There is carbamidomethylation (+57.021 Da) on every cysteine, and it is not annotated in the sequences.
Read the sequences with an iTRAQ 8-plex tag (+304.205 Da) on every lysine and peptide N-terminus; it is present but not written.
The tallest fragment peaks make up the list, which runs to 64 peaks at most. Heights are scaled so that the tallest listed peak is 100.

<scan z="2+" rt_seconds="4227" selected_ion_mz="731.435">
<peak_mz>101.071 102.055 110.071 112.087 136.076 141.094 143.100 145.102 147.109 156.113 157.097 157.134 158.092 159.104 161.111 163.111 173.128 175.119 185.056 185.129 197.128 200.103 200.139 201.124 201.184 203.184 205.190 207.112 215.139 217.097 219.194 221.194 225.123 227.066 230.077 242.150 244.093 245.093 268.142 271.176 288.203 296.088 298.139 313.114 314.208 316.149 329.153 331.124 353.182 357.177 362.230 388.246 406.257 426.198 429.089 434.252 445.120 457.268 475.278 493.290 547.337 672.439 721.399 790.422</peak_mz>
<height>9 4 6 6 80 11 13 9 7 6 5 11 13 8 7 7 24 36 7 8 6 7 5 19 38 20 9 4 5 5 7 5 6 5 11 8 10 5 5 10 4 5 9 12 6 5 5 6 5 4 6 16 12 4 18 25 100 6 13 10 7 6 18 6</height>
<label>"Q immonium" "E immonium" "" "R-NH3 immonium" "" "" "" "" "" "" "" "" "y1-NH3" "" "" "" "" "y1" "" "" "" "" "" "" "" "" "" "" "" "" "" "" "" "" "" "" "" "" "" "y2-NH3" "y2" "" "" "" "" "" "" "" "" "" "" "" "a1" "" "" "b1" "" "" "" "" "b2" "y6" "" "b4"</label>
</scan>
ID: ELQDSILALR
Confidence in the match: 98%
PTMs: only the fixed ones; Intensity explained: 18%; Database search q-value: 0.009; Observed mass: 1460.855 Da; Order taken from the database: Q3-D4, S5-A8

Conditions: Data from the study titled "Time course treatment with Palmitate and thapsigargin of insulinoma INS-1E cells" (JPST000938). The specimen is from Rattus rattus. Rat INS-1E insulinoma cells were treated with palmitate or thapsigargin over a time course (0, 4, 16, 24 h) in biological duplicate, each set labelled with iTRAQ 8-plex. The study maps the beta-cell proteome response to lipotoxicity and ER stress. Sample conditions: material: INS-1E insulinoma cells; strain: INS-1E. Proteins were cut into peptides with trypsin. Measured on LTQ Orbitrap Velos (HCD).